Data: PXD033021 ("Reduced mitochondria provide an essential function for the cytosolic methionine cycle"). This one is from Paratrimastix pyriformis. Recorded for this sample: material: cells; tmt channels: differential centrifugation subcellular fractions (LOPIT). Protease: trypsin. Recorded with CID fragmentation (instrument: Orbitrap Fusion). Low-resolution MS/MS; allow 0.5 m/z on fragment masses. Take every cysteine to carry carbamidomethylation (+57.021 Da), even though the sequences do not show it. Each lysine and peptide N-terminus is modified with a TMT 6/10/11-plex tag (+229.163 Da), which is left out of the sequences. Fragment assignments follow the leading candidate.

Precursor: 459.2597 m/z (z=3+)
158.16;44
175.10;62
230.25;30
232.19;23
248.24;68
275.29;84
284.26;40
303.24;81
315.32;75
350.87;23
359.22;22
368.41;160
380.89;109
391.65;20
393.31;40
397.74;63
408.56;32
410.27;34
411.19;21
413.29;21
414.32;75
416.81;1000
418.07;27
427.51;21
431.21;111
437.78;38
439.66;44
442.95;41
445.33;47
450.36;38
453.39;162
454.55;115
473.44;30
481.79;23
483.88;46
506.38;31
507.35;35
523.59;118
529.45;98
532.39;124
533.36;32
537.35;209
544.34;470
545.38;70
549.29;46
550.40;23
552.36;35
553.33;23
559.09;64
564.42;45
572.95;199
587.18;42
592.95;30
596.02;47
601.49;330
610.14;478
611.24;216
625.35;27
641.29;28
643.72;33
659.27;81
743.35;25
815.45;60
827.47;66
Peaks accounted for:
y1 +R	175.10
y2 +G	232.19
y3 +A	303.24
y4 +Q	431.21
y5 +L	544.34
y6 +D	659.27
y8 +PA	827.47
b1 +Y	393.31
b2 +R	549.29
b2++	275.29
b5++ +PAD	416.81
b7++ +LQ	537.35
b8++ +A	572.95
b9++ +G	601.49
b2-NH3	532.39
precursor-H2O+++	453.39
b2-NH3 iso1	533.36
y5 iso1	545.38
b2 iso1	550.40
Suggested sequence: YRPADLQAGR
P(correct): 99%
Mass error: +0.1 ppm
Share of listed intensity explained: 54%
Backbone bonds with an ion: 8 of 9
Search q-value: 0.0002
From protein: MYND-type domain-containing protein (PAPYR_2774, A0ABQ8UQ21)
Position in protein: 135-144
Species: Paratrimastix pyriformis
Order not shown by the fragments: P3-A4